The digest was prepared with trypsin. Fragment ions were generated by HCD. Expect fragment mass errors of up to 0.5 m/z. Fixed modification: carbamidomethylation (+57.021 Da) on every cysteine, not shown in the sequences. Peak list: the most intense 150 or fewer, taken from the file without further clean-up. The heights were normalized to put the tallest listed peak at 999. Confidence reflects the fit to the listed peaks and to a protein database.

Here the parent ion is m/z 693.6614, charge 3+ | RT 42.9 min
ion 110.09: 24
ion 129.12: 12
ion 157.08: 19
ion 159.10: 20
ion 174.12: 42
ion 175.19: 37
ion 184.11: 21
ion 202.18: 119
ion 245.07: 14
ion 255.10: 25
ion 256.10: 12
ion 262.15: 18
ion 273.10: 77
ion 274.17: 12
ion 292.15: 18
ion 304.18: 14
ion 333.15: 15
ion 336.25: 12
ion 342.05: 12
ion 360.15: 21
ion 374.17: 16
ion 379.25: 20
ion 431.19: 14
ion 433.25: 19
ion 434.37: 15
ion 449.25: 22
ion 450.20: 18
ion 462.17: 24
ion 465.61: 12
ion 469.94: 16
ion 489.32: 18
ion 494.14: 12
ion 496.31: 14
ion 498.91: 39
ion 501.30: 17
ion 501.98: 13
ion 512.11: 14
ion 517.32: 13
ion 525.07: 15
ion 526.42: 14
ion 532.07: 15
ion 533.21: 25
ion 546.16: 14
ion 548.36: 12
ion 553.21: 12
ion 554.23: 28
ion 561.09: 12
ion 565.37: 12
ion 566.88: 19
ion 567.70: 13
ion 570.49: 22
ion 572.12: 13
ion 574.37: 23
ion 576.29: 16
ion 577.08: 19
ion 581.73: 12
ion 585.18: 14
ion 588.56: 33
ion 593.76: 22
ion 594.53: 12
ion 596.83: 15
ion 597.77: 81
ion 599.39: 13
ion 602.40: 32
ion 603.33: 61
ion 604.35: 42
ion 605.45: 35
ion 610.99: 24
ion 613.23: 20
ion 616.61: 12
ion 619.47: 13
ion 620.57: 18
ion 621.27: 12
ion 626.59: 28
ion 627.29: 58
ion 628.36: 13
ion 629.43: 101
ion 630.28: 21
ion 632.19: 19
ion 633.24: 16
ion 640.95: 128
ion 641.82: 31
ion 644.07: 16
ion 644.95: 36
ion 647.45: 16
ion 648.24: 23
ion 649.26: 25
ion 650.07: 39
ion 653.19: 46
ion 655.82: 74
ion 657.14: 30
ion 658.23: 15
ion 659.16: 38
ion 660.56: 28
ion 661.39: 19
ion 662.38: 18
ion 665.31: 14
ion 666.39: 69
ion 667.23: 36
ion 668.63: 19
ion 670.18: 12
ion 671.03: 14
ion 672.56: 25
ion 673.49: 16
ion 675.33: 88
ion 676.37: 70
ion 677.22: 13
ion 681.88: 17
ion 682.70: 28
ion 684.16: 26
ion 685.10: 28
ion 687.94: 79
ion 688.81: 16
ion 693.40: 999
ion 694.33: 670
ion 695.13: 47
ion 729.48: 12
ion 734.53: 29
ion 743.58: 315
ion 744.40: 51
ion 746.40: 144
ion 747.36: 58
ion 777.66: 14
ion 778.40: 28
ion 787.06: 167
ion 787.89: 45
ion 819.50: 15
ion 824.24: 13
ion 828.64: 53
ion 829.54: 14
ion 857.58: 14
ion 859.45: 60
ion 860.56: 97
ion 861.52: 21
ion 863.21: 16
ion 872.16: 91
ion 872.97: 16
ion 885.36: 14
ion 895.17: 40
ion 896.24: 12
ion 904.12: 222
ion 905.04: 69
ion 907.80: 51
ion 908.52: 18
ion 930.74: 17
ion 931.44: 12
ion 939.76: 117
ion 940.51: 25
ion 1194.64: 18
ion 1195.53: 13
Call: NSASM(+15.99)SPGHPTHLAAAASAER
Probability correct: 0.99
Modifications: oxidation on M5
Elemental formula: C84H135N29O31S
Precursor error: +1.2 ppm
Backbone bonds with an ion: 15 of 20
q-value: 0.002
Measured neutral mass: 2077.962 Da
Cleavage: one end was not made by the enzyme
Assignments: immonium H = 110.09, a2 = 174.12, b2-H2O = 184.11, b2 = 202.18, a3 = 245.07, b3-H2O = 255.10, b3 = 273.10, y2 = 304.18, b4 = 360.15, y4 = 462.17, y10^2+ = 498.91, y5 = 533.21, y12^2+ = 597.77, y20^3+ = 655.82, y13^2+ = 666.39, y7 = 675.33, p-H2O^3+ = 687.94, y15-H2O^2+ = 734.53, y15^2+ = 743.58, y8 = 746.40, y8 M+1 = 747.36, y16^2+ = 787.06, y9 = 859.45, y17^2+ = 860.56, b9 = 885.36, y18^2+ = 904.12, y19^2+ = 939.76, y12 = 1194.64, y12 M+1 = 1195.53